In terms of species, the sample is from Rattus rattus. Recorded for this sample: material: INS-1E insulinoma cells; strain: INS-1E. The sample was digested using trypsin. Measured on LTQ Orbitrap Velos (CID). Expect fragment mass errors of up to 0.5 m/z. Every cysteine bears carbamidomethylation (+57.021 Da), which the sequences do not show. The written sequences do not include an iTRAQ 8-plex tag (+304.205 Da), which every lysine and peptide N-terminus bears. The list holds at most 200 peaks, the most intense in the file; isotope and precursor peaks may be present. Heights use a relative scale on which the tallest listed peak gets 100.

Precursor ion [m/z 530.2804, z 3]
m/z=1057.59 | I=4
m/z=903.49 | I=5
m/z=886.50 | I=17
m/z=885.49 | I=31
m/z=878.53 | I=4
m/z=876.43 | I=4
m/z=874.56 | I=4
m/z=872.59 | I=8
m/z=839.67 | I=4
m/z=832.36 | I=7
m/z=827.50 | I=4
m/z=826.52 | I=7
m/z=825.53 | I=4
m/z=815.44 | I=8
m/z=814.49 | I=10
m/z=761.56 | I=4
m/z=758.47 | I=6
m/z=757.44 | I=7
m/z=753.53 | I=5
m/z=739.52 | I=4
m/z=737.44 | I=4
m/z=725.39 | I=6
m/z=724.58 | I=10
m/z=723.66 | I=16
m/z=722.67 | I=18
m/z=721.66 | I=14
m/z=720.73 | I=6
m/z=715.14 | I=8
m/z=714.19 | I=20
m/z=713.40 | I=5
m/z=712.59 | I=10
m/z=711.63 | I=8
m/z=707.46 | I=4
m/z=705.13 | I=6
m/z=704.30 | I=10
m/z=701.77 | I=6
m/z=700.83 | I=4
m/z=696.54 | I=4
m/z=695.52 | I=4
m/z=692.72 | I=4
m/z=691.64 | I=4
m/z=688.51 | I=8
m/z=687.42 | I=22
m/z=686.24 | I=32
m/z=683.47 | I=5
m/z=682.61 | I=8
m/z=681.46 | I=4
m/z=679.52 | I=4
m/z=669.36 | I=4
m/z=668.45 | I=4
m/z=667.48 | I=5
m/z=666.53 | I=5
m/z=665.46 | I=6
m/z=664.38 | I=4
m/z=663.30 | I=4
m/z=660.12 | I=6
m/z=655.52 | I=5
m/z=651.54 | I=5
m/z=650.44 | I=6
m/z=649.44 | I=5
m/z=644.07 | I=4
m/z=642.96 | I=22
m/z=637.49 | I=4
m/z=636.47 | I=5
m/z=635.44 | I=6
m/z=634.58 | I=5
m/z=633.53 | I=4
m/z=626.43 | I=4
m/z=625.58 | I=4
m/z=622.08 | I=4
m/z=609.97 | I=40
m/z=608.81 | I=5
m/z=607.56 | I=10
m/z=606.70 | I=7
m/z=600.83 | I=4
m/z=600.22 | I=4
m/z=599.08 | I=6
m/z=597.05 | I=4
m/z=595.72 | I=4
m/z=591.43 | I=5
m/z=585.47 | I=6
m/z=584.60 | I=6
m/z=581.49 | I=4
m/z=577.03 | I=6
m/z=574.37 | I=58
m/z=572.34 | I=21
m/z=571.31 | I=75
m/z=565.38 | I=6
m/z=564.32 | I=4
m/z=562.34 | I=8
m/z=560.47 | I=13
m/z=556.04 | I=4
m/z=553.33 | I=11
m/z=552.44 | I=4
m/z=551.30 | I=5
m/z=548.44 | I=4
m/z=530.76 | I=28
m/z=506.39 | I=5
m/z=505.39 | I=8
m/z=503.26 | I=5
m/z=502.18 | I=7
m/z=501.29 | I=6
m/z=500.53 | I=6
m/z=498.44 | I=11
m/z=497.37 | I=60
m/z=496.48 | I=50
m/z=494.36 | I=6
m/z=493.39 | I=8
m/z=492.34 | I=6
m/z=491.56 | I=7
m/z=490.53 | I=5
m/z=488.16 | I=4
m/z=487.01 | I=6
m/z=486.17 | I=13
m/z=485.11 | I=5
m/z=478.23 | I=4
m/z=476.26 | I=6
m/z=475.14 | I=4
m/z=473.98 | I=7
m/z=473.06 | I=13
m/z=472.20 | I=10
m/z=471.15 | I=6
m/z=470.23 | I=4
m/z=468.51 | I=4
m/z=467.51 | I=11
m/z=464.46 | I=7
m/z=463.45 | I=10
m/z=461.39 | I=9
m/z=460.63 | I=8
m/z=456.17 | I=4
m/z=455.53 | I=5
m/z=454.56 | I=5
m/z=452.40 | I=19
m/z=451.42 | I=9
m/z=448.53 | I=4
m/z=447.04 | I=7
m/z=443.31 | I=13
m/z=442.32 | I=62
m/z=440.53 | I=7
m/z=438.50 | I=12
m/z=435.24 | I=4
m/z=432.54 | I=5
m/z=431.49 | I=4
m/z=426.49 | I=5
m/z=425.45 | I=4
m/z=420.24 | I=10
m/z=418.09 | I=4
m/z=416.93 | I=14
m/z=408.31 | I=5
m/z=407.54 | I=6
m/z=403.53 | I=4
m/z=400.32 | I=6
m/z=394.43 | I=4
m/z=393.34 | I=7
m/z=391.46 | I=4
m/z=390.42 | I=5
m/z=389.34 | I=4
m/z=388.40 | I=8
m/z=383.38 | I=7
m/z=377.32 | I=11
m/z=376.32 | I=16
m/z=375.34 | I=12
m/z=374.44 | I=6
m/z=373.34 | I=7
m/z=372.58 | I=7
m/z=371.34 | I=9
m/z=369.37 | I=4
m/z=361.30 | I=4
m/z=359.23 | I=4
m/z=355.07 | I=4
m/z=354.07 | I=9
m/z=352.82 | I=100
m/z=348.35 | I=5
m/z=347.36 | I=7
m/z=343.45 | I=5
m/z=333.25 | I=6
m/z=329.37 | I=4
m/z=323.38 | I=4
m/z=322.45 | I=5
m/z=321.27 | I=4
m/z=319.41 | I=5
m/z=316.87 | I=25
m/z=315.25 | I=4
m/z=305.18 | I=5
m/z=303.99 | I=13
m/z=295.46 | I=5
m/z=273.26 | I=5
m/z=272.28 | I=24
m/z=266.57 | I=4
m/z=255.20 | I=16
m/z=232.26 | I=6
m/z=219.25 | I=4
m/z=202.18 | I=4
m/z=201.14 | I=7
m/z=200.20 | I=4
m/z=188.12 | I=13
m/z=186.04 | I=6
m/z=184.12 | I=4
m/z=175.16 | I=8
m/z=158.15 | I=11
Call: ARGDAGADEAVPR, probability 0.99
Mods: only the fixed ones
Formula: C58[13C]7H109N22[15N]O23
Monoisotopic mass: 1587.8272 Da
Mass error: -4.9 ppm
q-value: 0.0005
Source protein: DOMON domain-containing protein FRRS1L (Frrs1l, D3ZE85)
Location: 46-58
Precursor neutral mass: 1587.819 Da
Order not shown by the fragments: G3-D4
Peak labels: y(1) 175.16; y(2) 272.28; y(3) 371.34; y(4) 442.32; y(5) 571.31; y(6) 686.24; y(8) 814.49; y(9) 885.49; y(11) 1057.59; y(12)^2 607.56; b(1) 376.32; b(4) 704.30; b(4)^2 352.82; b(6)^2 416.93; b(7) 903.49; b(7)^2 452.40; b(9)^2 574.37; b(10)^2 609.97; y(1)-17 158.15; y(2)-17 255.20; y(5)-18 553.33; y(5)+i 572.34; y(9)+i 886.50